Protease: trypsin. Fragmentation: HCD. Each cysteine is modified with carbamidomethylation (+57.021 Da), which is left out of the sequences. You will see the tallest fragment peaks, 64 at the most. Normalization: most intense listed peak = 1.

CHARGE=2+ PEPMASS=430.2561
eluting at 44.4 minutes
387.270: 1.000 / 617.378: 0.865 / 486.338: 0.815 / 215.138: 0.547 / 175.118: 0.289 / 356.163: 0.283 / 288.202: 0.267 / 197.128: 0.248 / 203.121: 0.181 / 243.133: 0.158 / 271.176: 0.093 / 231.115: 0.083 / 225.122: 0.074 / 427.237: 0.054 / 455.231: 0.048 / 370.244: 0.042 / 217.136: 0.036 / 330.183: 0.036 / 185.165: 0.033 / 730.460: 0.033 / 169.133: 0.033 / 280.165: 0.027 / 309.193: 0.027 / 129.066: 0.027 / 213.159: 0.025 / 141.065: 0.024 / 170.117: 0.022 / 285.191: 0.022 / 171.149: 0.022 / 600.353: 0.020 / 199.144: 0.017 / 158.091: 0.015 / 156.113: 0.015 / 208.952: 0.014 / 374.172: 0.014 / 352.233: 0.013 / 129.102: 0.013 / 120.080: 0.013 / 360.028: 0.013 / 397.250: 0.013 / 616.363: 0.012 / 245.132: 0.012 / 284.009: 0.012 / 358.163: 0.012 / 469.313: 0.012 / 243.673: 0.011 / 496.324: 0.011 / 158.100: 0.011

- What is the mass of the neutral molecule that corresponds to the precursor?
  Neutral mass: 858.498 Da; formula: (m/z − 1.00728) × 2.

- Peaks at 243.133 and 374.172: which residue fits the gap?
  A gap of 131.039 fits methionine (M), residue mass 131.040.

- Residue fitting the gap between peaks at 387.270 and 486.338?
  Here the gap is 99.068, a match for valine (V) with its residue mass of 99.068.

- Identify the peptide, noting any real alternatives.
  ELMVVIR - 0.99

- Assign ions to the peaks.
  175.118 y_1, 288.202 y_2, 387.270 y_3, 486.338 y_4, 243.673 y_4++, 617.378 y_5, 309.193 y_5++, 730.460 y_6, 243.133 b_2, 374.172 b_3, 158.091 y_1-NH3, 271.176 y_2-NH3, 370.244 y_3-NH3, 469.313 y_4-NH3, 600.353 y_5-NH3, 225.122 b_2-H2O, 356.163 b_3-H2O, 455.231 b_4-H2O, 215.138 a_2, 171.149 internal-VV-CO, 185.165 internal-VI-CO, 199.144 internal-VV, 203.121 internal-MV-CO, 213.159 internal-VI, 217.136 internal-LM-CO, 231.115 internal-MV, 245.132 internal-LM, 330.183 internal-MVV

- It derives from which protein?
  Mediator of RNA polymerase II transcription subunit 16 (MED16, Q9Y2X0), residues 657 to 663.

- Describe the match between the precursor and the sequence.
  The calculated m/z comes out at 430.2571, for an error of -2.4 ppm.

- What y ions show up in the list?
  y1, y2, y3, y4, y5 and y6.

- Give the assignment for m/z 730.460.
  Peak at m/z 730.460, assigned y_6: the last 6 residues (LMVVIR), charge 1+.